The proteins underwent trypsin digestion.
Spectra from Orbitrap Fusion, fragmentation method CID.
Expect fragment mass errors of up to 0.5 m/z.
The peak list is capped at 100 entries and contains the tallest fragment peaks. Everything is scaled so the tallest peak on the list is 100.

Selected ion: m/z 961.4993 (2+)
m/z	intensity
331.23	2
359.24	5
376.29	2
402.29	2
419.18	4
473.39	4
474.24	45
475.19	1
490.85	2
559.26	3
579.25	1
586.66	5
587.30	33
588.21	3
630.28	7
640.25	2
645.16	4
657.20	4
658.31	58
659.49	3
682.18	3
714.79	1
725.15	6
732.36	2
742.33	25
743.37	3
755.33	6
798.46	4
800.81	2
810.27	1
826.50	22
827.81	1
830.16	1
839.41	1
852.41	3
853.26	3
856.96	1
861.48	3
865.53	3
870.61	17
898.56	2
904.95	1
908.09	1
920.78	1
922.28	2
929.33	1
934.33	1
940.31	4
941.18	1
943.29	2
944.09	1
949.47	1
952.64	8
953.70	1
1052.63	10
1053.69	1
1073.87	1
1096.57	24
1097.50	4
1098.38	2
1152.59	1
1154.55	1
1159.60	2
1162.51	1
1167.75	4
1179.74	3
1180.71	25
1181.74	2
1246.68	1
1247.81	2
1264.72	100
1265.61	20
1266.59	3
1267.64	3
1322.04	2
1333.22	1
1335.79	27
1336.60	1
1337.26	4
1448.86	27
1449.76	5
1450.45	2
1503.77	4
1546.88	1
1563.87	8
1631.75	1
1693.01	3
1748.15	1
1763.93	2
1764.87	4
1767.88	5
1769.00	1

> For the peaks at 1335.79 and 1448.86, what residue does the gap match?
The distance between the peaks is 113.07, which fits the residue mass of leucine or isoleucine (L/I), 113.08.

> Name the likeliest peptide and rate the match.
1) (tmt)-EDLAPAPEQPPEMLR 99%

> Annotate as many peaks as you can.
1264.72 -> y11, 658.31 -> b4, 474.24 -> b2, 587.30 -> b3, 1448.86 -> y13, 1335.79 -> y12, 742.33 -> y6, 1180.71 -> b9, 1096.57 -> y9, 826.50 -> b6, 1265.61 -> y11 M+1, 870.61 -> y7, 1052.63 -> b8, 1563.87 -> y14, 952.64 -> parent-H2O++, 630.28 -> a4, 725.15 -> y13++, 755.33 -> b5, 1449.76 -> y13 M+1, 359.24 -> b1, 1097.50 -> y9 M+1, 798.46 -> a6, 419.18 -> y3, 1167.75 -> y10, 1503.77 -> b12, 852.41 -> y7-H2O, 559.26 -> a3, 588.21 -> b3 M+1, 659.49 -> b4 M+1, 743.37 -> y6 M+1, 402.29 -> y3-NH3, 1181.74 -> b9 M+1, 475.19 -> b2 M+1, 1336.60 -> y12 M+1, 1053.69 -> b8 M+1

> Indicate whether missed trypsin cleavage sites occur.
Zero.